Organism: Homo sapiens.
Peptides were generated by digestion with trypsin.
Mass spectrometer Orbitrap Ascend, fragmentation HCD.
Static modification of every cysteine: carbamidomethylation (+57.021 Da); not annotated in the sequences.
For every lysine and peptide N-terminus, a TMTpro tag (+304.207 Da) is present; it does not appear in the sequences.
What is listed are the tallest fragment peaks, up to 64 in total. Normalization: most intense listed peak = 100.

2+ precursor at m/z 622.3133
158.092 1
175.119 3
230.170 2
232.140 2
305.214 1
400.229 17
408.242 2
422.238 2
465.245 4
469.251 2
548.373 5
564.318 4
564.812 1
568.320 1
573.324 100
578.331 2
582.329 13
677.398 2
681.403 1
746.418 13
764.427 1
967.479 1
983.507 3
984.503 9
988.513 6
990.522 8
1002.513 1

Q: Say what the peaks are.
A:
- y1 +R, 175.119
- y2 +G, 232.140
- y4 +PA, 400.229
- b1 +C, 465.245
- b2 +I, 578.331
- b3 +V, 677.398
- y1-NH3, 158.092
- y5-H3PO4, 469.251
- y6-H3PO4, 568.320
- y7-H3PO4, 681.403
- b4-H3PO4, 746.418
- prec-H3PO4²⁺, 573.324
- tag ion, 305.214

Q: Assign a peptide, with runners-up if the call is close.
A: CIVS[+79.9663]PAGR (prob. 99%)

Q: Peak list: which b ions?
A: b1, b2 and b3.

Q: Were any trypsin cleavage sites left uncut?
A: None were missed.

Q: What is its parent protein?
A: Lysophospholipase-like protein 1 (LYPLAL1, Q5VWZ2), residues 12 to 19.